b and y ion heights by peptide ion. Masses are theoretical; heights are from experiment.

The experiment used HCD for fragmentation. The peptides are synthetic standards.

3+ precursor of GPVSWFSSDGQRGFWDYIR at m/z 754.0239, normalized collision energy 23
[155.081, 22] = b2
[254.150, 22] = b3
[341.182, 17] = b4
[527.261, 11] = b5
[649.325, 11] = y10^2
[750.355, 11] = y12^2
[793.871, 39] = y13^2
[867.405, 83] = y14^2
[960.445, 44] = y15^2
[1003.961, 100] = y16^2
[1053.495, 22] = y17^2

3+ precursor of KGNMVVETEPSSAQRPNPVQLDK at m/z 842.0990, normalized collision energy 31
[147.113, 28] = y1
[262.140, 41] = y2
[300.167, 11] = b3
[375.224, 28] = y3
[431.207, 14] = b4
[503.282, 26] = y4
[530.276, 40] = b5
[629.344, 40] = b6
[699.404, 20] = y6
[758.387, 26] = b7
[768.910, 68] = y14^2
[833.431, 22] = y15^2
[883.955, 43] = y16^2
[910.499, 17] = y8
[913.447, 54] = b17^2
[948.477, 53] = y17^2
[988.477, 46] = b9
[998.011, 100] = y18^2
[1011.507, 30] = b19^2
[1047.545, 40] = y19^2
[1075.537, 28] = b20^2
[1132.079, 21] = b21^2
[1189.592, 29] = b22^2
[1198.597, 40] = y22^2
[1536.813, 19] = y14

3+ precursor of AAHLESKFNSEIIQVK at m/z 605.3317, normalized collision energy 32
[143.081, 7] = b2
[147.113, 51] = y1
[244.166, 4] = y4^2
[246.181, 36] = y2
[280.140, 100] = b3
[365.229, 7] = y6^2
[369.201, 3] = b7^2
[374.240, 22] = y3
[393.224, 21] = b4
[442.735, 6] = b8^2
[487.324, 35] = y4
[499.756, 4] = b9^2
[522.267, 25] = b5
[539.301, 3] = y9^2
[543.272, 4] = b10^2
[600.408, 32] = y5
[603.348, 10] = y10^2
[607.794, 26] = b11^2
[609.299, 17] = b6
[646.864, 25] = y11^2
[664.336, 43] = b12^2
[711.385, 25] = y12^2
[720.878, 12] = b13^2
[729.451, 24] = y6
[737.394, 12] = b7
[767.927, 54] = y13^2
[784.907, 8] = b14^2
[816.483, 42] = y7
[836.457, 10] = y14^2
[884.462, 6] = b8
[930.525, 31] = y8
[1077.594, 22] = y9
[1214.580, 3] = b11
[1327.664, 4] = b12
[1440.748, 3] = b13

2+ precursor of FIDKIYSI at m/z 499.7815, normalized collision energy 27
[132.102, 26] = y1
[219.134, 27] = y2
[261.160, 24] = b2
[426.247, 5] = y7^2
[504.282, 3] = b4
[617.366, 6] = b5
[623.376, 4] = y5
[738.403, 100] = y6
[780.429, 14] = b6
[851.487, 18] = y7
[867.461, 20] = b7

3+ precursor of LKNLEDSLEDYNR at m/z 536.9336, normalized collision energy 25
[175.119, 4] = y1
[226.616, 2] = y3^2
[242.186, 4] = b2
[284.130, 2] = y4^2
[289.162, 10] = y2
[348.651, 4] = y5^2
[356.229, 2] = b3
[357.195, 3] = b6^2
[400.711, 8] = b7^2
[405.193, 6] = y6^2
[452.225, 23] = y3
[457.253, 3] = b8^2
[469.313, 3] = b4
[521.774, 4] = b9^2
[567.252, 70] = y4
[579.288, 2] = b10^2
[598.356, 7] = b5
[696.295, 100] = y5
[713.383, 8] = b6
[748.355, 3] = y12^2
[800.415, 35] = b7
[809.379, 8] = y6
[913.499, 15] = b8
[1011.438, 2] = y8
[1042.542, 1] = b9

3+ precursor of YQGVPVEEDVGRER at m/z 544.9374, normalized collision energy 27
[175.119, 1] = y1
[292.129, 17] = b2
[308.680, 2] = y5^2
[349.151, 8] = b3
[448.219, 3] = b4
[544.770, 2] = y9^2
[545.272, 6] = b5
[593.297, 66] = y10^2
[616.353, 3] = y5
[642.831, 4] = y11^2
[671.341, 100] = y12^2
[735.371, 8] = y13^2

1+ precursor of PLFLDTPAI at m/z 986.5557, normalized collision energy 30
[211.144, 73] = b2
[300.192, 50] = y3
[358.213, 100] = b3
[401.239, 28] = y4
[471.297, 31] = b4
[586.324, 74] = b5
[687.371, 40] = b6

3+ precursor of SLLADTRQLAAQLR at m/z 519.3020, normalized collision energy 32
[175.119, 4] = y1
[201.123, 25] = b2
[314.207, 4] = b3
[487.299, 4] = y4
[528.817, 68] = y9^2
[558.336, 5] = y5
[586.331, 19] = y10^2
[621.849, 52] = y11^2
[671.420, 2] = y6
[678.391, 100] = y12^2
[734.933, 1] = y13^2
[799.478, 2] = y7

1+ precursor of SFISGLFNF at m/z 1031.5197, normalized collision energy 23
[492.245, 28] = b5
[605.329, 70] = b6
[684.335, 32] = y6
[752.398, 80] = b7
[797.419, 24] = y7
[866.441, 100] = b8

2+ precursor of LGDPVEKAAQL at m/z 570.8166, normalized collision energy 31
[132.102, 18] = y1
[171.113, 17] = b2
[260.160, 9] = y2
[286.140, 51] = b3
[331.198, 1] = y3
[383.193, 4] = b4
[428.250, 100] = y8^2
[441.240, 3] = b9^2
[482.261, 8] = b5
[485.764, 9] = y9^2
[505.269, 8] = b10^2
[514.275, 3] = y10^2
[530.330, 9] = y5
[611.304, 8] = b6
[659.372, 21] = y6
[739.398, 2] = b7
[758.441, 13] = y7
[810.436, 6] = b8
[855.493, 42] = y8
[881.473, 16] = b9
[970.520, 5] = y9
[1009.531, 5] = b10
[1027.542, 14] = y10

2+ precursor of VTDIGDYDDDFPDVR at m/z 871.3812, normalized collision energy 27
[175.119, 7] = y1
[201.123, 29] = b2
[274.187, 43] = y2
[316.150, 58] = b3
[389.214, 3] = y3
[429.234, 8] = b4
[486.267, 40] = y4
[571.243, 1] = y9^2
[601.283, 6] = b6
[633.336, 26] = y5
[657.268, 2] = y11^2
[713.810, 8] = y12^2
[748.362, 11] = y6
[764.346, 4] = b7
[771.323, 2] = y13^2
[821.847, 4] = y14^2
[863.389, 15] = y7
[879.373, 2] = b8
[978.416, 30] = y8
[1109.427, 3] = b10
[1141.480, 31] = y9
[1256.507, 24] = y10
[1313.528, 100] = y11
[1426.612, 11] = y12
[1541.639, 15] = y13
[1642.687, 2] = y14

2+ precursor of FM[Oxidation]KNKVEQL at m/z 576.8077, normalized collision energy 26
[132.102, 3] = y1
[260.160, 28] = y2
[295.111, 38] = b2
[382.710, 3] = b6^2
[389.203, 11] = y3
[423.206, 7] = b3
[429.756, 12] = y7^2
[447.231, 8] = b7^2
[488.271, 11] = y4
[503.273, 35] = y8^2
[511.260, 100] = b8^2
[537.249, 6] = b4
[616.366, 10] = y5
[665.344, 9] = b5
[730.409, 28] = y6
[764.412, 21] = b6
[858.504, 84] = y7
[893.455, 45] = b7
[1021.514, 6] = b8

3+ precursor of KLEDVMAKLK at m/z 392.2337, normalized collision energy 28
[147.113, 33] = y1
[194.650, 1] = y3^2
[230.168, 3] = y4^2
[242.186, 15] = b2
[260.197, 40] = y2
[295.688, 12] = y5^2
[345.223, 9] = y6^2
[371.229, 8] = b3
[388.292, 19] = y3
[402.736, 2] = y7^2
[458.252, 12] = b8^2
[459.329, 100] = y4
[467.257, 4] = y8^2
[486.256, 63] = b4
[523.799, 8] = y9^2
[585.324, 46] = b5
[590.369, 60] = y5
[689.438, 5] = y6
[716.365, 5] = b6
[787.402, 5] = b7
[804.465, 11] = y7
[933.507, 6] = y8